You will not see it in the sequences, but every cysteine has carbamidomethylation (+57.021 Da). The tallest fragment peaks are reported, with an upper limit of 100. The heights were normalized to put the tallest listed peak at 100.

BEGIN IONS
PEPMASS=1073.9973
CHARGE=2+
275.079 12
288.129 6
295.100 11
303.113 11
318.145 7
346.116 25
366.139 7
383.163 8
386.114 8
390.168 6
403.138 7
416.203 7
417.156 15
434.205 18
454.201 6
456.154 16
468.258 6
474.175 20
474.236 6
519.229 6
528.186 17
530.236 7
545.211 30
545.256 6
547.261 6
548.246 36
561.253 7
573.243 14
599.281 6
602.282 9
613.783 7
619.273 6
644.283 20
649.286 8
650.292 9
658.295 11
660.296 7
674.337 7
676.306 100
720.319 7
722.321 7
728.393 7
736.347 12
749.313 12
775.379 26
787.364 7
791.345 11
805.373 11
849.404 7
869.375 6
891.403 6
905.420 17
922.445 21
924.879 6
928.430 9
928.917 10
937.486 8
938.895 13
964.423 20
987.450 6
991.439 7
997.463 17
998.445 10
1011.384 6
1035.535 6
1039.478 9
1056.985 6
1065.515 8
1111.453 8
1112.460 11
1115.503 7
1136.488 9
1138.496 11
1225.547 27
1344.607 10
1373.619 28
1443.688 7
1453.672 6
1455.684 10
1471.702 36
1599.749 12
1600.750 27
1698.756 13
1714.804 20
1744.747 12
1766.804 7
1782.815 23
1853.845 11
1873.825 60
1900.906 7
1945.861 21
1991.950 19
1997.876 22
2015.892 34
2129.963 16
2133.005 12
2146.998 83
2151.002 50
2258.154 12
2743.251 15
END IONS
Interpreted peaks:
- 676.31: y6
- 2147.00: prec
- 1873.83: b15
- 548.25: y5
- 1471.70: b12
- 2015.89: b17
- 1225.55: b10
- 775.38: y7
- 346.12: NCA internal
- 1997.88: b17-H2O
- 922.45: y8
- 474.18: QNCA internal
- 964.42: b16-NH3++
- 434.21: y4
- 905.42: y8-NH3
- 417.16: NCAA internal
- 1599.75: b13
- 736.35: b12++
- 1112.46: b9
- 303.11: CAA internal
- 928.92: b15-NH3++
- 403.14: QNC internal
- 991.44: y17-H2O++
- 318.15: b3-H2O
- 1443.69: a12
- 1035.54: y9
- 869.38: b7
- 1453.67: b12-H2O
ID: FSTFDRDQDLFVQNCAAL (99%)
Modifications: only the fixed ones
Molecular formula: C94H139N25O31S
Calculated monoisotopic mass: 2145.9790 Da
Explained intensity: 45%
Cleavages seen: 9 of 17
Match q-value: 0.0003
Taxon: Homo sapiens
Order not fixed by the main ion series: F1-D7, Q8-D9

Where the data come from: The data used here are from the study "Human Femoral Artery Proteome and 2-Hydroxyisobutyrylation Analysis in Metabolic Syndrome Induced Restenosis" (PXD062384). Sampled organism(s): Homo sapiens. Cleavage enzyme: trypsin. Acquired on timsTOF Pro. Where isotope peaks gave a fragment's charge, it was converted to its singly charged m/z.